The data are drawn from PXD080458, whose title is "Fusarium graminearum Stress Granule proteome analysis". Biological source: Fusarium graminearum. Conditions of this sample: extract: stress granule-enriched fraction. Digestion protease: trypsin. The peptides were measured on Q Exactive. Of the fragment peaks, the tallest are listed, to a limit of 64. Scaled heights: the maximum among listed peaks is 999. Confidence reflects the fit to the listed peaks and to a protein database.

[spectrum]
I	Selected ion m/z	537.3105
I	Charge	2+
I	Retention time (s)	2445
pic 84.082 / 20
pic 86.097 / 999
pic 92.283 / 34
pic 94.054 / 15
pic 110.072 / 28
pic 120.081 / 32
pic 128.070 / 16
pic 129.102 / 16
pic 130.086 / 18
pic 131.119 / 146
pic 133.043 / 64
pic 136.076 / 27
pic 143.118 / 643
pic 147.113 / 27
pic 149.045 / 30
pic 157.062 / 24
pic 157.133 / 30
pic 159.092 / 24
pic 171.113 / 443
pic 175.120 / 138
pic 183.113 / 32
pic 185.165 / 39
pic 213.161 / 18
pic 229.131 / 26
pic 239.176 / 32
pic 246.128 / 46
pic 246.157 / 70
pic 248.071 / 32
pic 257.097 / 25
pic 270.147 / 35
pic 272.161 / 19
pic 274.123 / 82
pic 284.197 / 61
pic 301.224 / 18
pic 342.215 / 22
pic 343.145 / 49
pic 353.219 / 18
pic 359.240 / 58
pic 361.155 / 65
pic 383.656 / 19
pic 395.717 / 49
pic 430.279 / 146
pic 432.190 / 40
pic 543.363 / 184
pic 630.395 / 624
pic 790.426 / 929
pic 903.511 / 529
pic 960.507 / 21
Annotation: 175.120 is y1 +R, 246.157 is y2 +A, 359.240 is y3 +L, 430.279 is y4 +A, 543.363 is y5 +L, 630.395 is y6 +S, 790.426 is y7 +C(+57.02), 395.717 is y7++, 903.511 is y8 +I, 171.113 is b2 +AV, 284.197 is b3 +I, 229.131 is y2-NH3, 342.215 is y3-NH3, 143.118 is a2, 185.165 is VI-CO internal, 213.161 is VI internal, 246.128 is IC(+57.02)-CO internal, 248.071 is C(+57.02)S internal, 272.161 is SLA internal, 274.123 is IC(+57.02) internal, 343.145 is IC(+57.02)S-H2O internal, 361.155 is IC(+57.02)S internal, 432.190 is C(+57.02)SLA internal, 86.097 is imm L/I, 133.043 is imm C(cam)
Putative peptide: AVIC(+57.02)SLALAR
ID confidence: very high
Monoisotopic mass: 1072.6063 Da | Precursor error: +0.1 ppm | Cleavages seen: 8 of 9 | Observed mass: 1072.606 Da